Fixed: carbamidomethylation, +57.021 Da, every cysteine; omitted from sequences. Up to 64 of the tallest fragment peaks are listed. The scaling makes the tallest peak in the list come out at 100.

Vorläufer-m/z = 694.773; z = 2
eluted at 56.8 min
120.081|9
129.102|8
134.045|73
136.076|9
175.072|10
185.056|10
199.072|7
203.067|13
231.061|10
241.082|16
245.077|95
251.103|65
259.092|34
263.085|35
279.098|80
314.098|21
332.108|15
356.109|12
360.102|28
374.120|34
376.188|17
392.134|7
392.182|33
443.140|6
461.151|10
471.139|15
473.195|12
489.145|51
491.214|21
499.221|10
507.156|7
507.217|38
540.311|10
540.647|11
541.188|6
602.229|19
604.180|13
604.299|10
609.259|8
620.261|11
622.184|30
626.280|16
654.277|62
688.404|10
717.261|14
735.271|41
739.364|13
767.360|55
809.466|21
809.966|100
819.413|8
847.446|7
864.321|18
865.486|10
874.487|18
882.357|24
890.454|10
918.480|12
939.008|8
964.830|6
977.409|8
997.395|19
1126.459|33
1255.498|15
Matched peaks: 120.08 imm F, 134.05 y1, 136.08 imm Y, 203.07 DD-CO internal, 231.06 DD internal, 241.08 EE-H2O internal, 245.08 y2-H2O, 251.10 a2, 259.09 EE internal, 263.09 y2, 279.10 b2, 360.10 DDE internal, 374.12 y3-H2O, 376.19 LDF internal, 392.13 y3, 392.18 b3, 489.15 y4-H2O, 491.21 DFLD internal, 507.16 y4, 622.18 y5, 626.28 a5, 654.28 b5, 717.26 y6-H2O, 735.27 y6, 739.36 a6, 767.36 b6, 864.32 y7-H2O, 1126.46 b9, 1255.50 b10
Proposed peptide: DYLDFLDDEED - 99%
PTMs: none
Matched intensity: 64%
Bonds covered: 8 of 10
Residues the ladder does not order: D1-Y2, D4-F5

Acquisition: Species sampled: Homo sapiens. The fragmentation method was HCD.